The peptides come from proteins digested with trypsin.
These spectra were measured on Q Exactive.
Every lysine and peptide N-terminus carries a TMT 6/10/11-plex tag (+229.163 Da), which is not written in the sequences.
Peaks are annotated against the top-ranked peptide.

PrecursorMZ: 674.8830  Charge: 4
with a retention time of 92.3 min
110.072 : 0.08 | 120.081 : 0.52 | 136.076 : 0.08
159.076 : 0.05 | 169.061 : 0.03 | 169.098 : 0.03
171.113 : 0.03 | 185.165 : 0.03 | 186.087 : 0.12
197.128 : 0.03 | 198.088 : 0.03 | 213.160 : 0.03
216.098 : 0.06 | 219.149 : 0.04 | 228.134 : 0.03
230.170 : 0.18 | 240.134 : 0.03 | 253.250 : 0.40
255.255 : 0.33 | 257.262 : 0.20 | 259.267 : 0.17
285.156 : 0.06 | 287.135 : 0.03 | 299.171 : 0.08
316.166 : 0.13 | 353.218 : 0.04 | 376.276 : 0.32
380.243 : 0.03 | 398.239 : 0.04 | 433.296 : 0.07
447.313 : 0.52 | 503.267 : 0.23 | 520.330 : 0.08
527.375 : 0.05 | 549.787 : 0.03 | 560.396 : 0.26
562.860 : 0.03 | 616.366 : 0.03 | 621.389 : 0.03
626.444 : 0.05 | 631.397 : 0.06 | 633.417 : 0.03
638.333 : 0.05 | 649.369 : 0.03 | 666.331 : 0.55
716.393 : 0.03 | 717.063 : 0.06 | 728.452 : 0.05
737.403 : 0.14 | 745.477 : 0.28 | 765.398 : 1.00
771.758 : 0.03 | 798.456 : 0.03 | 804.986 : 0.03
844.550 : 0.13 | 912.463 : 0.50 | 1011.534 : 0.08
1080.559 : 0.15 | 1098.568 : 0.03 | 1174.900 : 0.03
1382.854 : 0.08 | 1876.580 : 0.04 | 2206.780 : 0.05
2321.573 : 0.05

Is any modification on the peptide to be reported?
Negative.

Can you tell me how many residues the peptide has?
Residue count: 23.

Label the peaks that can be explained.
y1 = 376.276 | y2 = 447.313 | y3 = 560.396 | y5 = 745.477 | y6 = 844.550 | y10 2+ = 621.389 | b3 = 503.267 | b4 = 666.331 | b5 = 765.398 | b6 = 912.463 | b7 = 1011.534 | b8 = 1098.568 | y5-NH3 = 728.452 | b8-H2O = 1080.559 | a4 = 638.333 | a5 = 737.403 | SA internal = 159.076 | AV internal = 171.113 | LV-CO internal = 185.165 | GQ internal = 186.087 | ASG-H2O internal = 198.088 | LV internal = 213.160 | ASG internal = 216.098 | GAV internal = 228.134 | VGQ internal = 285.156 | AASG internal = 287.135 | GQL internal = 299.171 | VGQL internal = 398.239 | Imm-F = 120.081 | Imm-Y = 136.076 | whole tag = 230.170

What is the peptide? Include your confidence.
SGEYVFVSAASGAVGQLVGQLAK
Chance of being right: 0.99
Other candidates: n/a